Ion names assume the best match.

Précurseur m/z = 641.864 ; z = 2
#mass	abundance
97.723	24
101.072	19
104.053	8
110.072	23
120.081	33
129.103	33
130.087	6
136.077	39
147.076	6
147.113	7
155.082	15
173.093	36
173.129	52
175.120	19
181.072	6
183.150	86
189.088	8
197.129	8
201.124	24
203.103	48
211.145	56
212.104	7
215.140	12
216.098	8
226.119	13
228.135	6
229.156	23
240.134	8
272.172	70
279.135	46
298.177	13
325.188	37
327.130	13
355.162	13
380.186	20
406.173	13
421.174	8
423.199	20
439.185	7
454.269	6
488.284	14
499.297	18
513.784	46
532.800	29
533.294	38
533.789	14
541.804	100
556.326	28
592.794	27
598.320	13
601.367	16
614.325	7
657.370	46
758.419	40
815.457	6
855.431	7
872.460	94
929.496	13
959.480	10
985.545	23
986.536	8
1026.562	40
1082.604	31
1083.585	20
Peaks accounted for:
175.120 → y1 +R
499.297 → y4 +PVQ
556.326 → y5 +G
657.370 → y6 +T
758.419 → y7 +T
872.460 → y8 +N
985.545 → y9 +L
1082.604 → y10 +P
541.804 → y10^2
201.124 → b2 +SL
298.177 → b3 +P
855.431 → y8-NH3
532.800 → y10-H2O^2
533.294 → y10-NH3^2
173.129 → a2
325.188 → PLN internal
101.072 → Q immonium
Possible identities:
#1 SLPLNTTGPVQR (almost certain)
Theoretical neutral mass: 1281.7041 Da; Bond coverage: 8 of 11; Source protein: AP complex subunit beta (NEMVEDRAFT_v1g190491, A7SJK8); Location: 787-798; Measured neutral mass: 1281.713 Da; Peptide ends: one end was not made by the enzyme; Residues whose order the peaks leave open: S1-L2, P9-Q11

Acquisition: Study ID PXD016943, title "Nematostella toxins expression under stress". Taxonomy: Nematostella vectensis. Sample details: material: whole polyps (3 females pooled); strain: North Carolina population; treatment: control (20 °C, normal conditions). Proteolysis: trypsin. The peptide ions were fragmented by HCD; the mass spectrometer was Q Exactive.